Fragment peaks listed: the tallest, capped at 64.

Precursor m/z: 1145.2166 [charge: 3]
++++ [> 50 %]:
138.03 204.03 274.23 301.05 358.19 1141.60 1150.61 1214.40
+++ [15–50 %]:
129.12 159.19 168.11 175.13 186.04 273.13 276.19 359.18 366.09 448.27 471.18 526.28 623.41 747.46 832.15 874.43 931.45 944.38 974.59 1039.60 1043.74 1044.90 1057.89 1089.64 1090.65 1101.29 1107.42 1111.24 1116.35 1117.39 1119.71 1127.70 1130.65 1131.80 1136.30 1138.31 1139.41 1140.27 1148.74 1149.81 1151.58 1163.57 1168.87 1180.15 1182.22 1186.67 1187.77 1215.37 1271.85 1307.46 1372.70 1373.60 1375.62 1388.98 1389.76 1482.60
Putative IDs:
  NWGLSVYADKPETTKEQ(deam)LGEFYEALDC(cam)LR - possible
  NWGLSVYADKPETTKEQLGEFYEALDC(cam)LR with an M+1 precursor - unlikely
Neutral mass: 3432.628 Da
Ion assignments for the leading candidate:
Imm-W: 159.19
y1: 175.13
a2: 273.13
b2: 301.05
b3: 358.19
y3: 448.27
b4: 471.18
y6: 747.46
b8-NH3: 874.43
y8: 1039.60
y28+++: 1107.42
parent-H2O+++: 1139.41
y19++: 1150.61
y9: 1186.67
y9 iso1: 1187.77
y20++: 1214.40
y11: 1372.70
y11 iso1: 1373.60
y23++: 1388.98
y25++: 1482.60

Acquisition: The sample was prepared from Homo sapiens. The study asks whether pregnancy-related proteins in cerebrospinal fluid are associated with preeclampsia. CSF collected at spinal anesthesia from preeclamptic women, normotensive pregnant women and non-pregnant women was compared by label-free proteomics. Protease used: trypsin. Spectra from Orbitrap Fusion Lumos, fragmentation method HCD. Expect fragment mass errors of up to 0.5 m/z.